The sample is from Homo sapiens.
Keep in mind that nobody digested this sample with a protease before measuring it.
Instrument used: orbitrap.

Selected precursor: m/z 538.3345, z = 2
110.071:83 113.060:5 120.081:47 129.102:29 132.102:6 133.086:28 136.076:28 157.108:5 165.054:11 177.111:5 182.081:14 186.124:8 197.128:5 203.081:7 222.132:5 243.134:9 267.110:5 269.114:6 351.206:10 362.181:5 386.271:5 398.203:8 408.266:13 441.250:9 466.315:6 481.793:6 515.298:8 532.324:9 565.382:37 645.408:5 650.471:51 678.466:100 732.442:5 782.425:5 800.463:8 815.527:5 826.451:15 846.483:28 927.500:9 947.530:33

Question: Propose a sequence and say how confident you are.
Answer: RPLVVIHEL, 99%

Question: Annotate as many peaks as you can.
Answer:
* 132.102 = y1
* 398.203 = y3
* 466.315 = b4
* 565.382 = b5
* 678.466 = b6
* 815.527 = b7
* 408.266 = b7(2+)
* 243.134 = y2-18
* 650.471 = a6
* 110.071 = imm. H

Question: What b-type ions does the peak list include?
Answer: b4, b5, b6 and b7.

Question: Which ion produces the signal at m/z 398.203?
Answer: The peak at m/z 398.203 is assigned to y3, which represents the last 3 residues (HEL), charge 1+.

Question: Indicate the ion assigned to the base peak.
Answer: The m/z 678.466 peak is b6, meaning the first 6 residues (RPLVVI), charge 1+.

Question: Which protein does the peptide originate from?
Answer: Protein HIRA (HIRA, P54198), residues 318 to 326.